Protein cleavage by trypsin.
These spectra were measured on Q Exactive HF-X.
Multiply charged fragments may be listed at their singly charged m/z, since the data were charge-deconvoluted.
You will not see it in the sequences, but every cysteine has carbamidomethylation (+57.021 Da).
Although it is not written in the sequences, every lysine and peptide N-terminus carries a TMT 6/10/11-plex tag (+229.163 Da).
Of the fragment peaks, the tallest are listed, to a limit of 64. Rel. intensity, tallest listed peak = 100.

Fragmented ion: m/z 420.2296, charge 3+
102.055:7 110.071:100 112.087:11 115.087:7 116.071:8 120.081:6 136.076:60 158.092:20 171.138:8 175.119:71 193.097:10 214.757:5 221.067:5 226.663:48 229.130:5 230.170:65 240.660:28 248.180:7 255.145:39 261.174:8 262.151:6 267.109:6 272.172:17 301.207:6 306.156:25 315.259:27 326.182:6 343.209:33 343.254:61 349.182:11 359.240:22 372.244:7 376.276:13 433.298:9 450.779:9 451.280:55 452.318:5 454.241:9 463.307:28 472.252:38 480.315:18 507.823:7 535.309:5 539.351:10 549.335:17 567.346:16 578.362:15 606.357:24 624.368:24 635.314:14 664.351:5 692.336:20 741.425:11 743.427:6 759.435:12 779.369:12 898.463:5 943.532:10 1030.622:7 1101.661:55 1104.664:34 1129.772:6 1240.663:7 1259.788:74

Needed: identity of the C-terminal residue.
Arginine (R).

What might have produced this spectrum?
- IHSGYEAPR | confident

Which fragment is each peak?
imm E	102.055
imm H	110.071
imm R-NH3	112.087
imm Y	136.076
y1-NH3	158.092
y1	175.119
intact tag	230.170
b2++	240.660
y2-NH3	255.145
y2	272.172
a1	315.259
y3-NH3	326.182
y3	343.209
b1	343.254
a2	452.318
y4-H2O	454.241
y4	472.252
b2	480.315
a3	539.351
b3-H2O	549.335
b3	567.346
b4-H2O	606.357
b4	624.368
y5	635.314
y6	692.336
y7	779.369
b6-H2O	898.463

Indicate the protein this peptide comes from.
Period circadian protein homolog 1 (PER1, O15534), residues 344 to 352; it is shared, with other genes numbering 1.

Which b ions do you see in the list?
b1, b2, b3 and b4.